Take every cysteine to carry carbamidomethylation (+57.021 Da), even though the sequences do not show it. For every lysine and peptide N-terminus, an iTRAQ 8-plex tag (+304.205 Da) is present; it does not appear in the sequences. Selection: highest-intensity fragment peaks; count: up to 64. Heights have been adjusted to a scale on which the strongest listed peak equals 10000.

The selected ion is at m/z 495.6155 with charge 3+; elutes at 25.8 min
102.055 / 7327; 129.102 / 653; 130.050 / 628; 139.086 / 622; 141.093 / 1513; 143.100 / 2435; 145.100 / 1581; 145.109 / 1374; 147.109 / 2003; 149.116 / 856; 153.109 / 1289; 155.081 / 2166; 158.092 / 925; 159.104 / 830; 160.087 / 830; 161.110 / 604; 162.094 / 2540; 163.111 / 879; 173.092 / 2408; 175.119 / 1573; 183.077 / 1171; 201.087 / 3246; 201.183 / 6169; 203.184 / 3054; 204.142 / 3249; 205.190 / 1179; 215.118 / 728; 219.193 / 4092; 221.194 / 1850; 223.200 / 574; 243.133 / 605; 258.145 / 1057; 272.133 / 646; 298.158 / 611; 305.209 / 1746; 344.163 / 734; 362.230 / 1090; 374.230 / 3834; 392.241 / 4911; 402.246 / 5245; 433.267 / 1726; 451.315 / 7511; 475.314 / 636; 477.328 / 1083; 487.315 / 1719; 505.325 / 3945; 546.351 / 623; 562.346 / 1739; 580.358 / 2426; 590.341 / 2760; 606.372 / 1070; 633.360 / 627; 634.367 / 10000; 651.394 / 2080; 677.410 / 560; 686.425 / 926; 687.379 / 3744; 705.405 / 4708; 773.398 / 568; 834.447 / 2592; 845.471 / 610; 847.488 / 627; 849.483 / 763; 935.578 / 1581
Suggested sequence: SLEAQ(deam)AEK, probability 99%
Mods: deamidation on Q5 | Elemental formula: C50[13C]14H109N15[15N]2O22 | Monoisotopic mass: 1483.8343 Da | Matched intensity: 40% | Backbone bonds with an ion: 7 of 7 | Residues whose order the peaks leave open: none
Peak annotations:
ion	m/z
imm. E	102.06
whole tag	305.21
b1	392.24
y1	451.32
a2	477.33
b2-H2O	487.32
b2	505.33
y2-H2O	562.35
y2	580.36
a3	606.37
b3	634.37
y3	651.39
a4	677.41
b4	705.41
b5	834.45

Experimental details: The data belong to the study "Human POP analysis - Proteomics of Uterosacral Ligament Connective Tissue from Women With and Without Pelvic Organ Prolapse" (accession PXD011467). The biological material was derived from Homo sapiens. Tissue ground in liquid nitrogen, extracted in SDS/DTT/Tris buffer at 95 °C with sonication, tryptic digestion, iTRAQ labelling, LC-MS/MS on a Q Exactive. The sample: material: uterosacral ligament connective tissue. enzyme=trypsin. Source instrument: Q Exactive.